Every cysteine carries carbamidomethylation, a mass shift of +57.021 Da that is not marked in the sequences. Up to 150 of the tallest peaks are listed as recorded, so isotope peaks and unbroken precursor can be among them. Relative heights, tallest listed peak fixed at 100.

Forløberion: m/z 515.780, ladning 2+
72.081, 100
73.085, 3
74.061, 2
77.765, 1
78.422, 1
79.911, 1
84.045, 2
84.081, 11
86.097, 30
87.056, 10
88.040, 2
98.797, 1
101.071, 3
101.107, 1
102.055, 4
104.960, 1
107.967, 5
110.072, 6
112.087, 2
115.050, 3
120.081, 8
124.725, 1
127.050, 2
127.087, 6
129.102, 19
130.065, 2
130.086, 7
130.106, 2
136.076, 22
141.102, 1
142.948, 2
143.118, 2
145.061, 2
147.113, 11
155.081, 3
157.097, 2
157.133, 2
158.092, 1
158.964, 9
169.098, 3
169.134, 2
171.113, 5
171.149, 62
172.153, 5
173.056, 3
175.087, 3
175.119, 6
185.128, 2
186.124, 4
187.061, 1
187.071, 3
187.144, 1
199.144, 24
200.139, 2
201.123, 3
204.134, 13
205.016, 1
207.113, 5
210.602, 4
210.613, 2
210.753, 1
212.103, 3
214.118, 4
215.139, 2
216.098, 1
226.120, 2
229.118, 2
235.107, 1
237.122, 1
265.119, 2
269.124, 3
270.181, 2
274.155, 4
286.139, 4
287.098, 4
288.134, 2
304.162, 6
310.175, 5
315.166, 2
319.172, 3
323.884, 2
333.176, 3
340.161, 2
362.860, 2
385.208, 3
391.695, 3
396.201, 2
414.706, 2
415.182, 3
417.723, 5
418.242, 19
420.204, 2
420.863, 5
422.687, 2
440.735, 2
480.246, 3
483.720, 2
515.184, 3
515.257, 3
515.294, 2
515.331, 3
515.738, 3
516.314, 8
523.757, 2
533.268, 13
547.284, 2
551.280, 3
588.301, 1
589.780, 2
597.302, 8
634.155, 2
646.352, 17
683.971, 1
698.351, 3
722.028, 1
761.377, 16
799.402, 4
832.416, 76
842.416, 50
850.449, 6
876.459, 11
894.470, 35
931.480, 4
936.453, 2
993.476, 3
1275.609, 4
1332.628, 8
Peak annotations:
mz,ion
175.119,y1
319.172,y3
418.242,y4
533.268,y5
646.352,y6
761.377,y7
832.416,y8
931.480,y9
199.144,b2
270.181,b3
385.208,b4
158.092,y1-NH3
315.166,y6-NH3²⁺
171.149,a2
127.050,internal-GS-H2O
129.102,internal-VG-CO
143.118,internal-VA-CO
145.061,internal-GS
157.097,internal-VG
171.113,internal-VA
187.071,internal-AD
201.123,internal-DI-CO
229.118,internal-DI
286.139,internal-VAD
415.182,internal-ADID
72.081,imm(V)
86.097,imm(L/I)
88.040,imm(D)
112.087,imm(R-NH3)
73.085,imm(V) iso1
130.106,internal-VG-CO iso1
172.153,a2 iso1
Best hit: VVADIDVGSR - 0.99
Formula: C43H75N13O16; Backbone bonds with an ion: 8 of 9; Source protein: YncE family protein (NVIE_026000, A0A060HTW1); Protein positions: 165-174; Taxon: Nitrososphaera viennensis; Measured neutral mass: 1029.545 Da; Residues the ladder does not order: G8-S9

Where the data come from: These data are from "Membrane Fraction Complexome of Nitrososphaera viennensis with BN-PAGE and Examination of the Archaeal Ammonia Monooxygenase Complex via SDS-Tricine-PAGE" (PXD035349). The analysed material came from Nitrososphaera viennensis EN76. The sample: strain: EN76; material: membrane fraction; medium: freshwater medium with ammonium chloride and pyruvate; setting: continuous bioreactor culture; extract: n-dodecyl-beta-D-maltoside solubilised membrane proteins, gel bands. Proteolysis: trypsin. These spectra were measured on Q Exactive HF. Fragment m/z values are singly charged equivalents where a charge could be assigned, and as recorded otherwise.